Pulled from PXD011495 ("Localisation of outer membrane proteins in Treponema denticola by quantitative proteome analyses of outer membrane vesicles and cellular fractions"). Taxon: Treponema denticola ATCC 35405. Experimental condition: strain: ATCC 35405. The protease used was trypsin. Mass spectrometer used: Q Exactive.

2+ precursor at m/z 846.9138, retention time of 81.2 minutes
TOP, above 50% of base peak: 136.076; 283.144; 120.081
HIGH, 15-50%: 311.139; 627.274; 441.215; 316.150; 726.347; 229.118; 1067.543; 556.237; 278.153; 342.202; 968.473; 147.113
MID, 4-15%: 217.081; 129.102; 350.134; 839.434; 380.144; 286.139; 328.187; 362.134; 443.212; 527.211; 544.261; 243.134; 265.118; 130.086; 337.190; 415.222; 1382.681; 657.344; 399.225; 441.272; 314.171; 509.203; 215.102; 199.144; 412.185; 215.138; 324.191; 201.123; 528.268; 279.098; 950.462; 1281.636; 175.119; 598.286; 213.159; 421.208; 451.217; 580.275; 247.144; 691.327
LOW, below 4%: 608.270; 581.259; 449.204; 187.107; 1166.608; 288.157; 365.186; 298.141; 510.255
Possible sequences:
1. FYTDVVEIVADYMK - 99%
Formula: C79H117N15O24S | Theoretical neutral mass: 1691.8117 Da | Mass error: +0.8 ppm | Neutral mass: 1691.813 Da | Residues whose order the peaks leave open: F1-Y2
Ion assignments: y1 +K (147.113), y2 +M (278.153), y3 +Y (441.215), y4 +D (556.237), y5 +A (627.274), y6 +V (726.347), y7 +I (839.434), y8 +E (968.473), y9 +V (1067.543), y10 +V (1166.608), y11 +D (1281.636), y12 +T (1382.681), b2 +FY (311.139), b3 +T (412.185), b4 +D (527.211), y1-H2O (129.102), y1-NH3 (130.086), y8-H2O (950.462), b4-H2O (509.203), b5-H2O (608.270), a2 (283.144), int. DV-CO (187.107), int. VV (199.144), int. VE-CO (201.123), int. IV (213.159), int. DV (215.102), int. EI-CO (215.138), int. TD (217.081), int. VE (229.118), int. EI (243.134), int. YT (265.118), int. DY (279.098), int. VAD (286.139), int. TDV-H2O (298.141), int. DVV (314.171), int. TDV (316.150), int. VEI-H2O (324.191), int. VVE (328.187), int. VEI (342.202), int. ADY (350.134), int. YTD-H2O (362.134), int. YTD (380.144), int. IVAD (399.225), int. VVEI (441.272), int. DVVE (443.212), int. VADY (449.204), imm(F) (120.081), imm(Y) (136.076)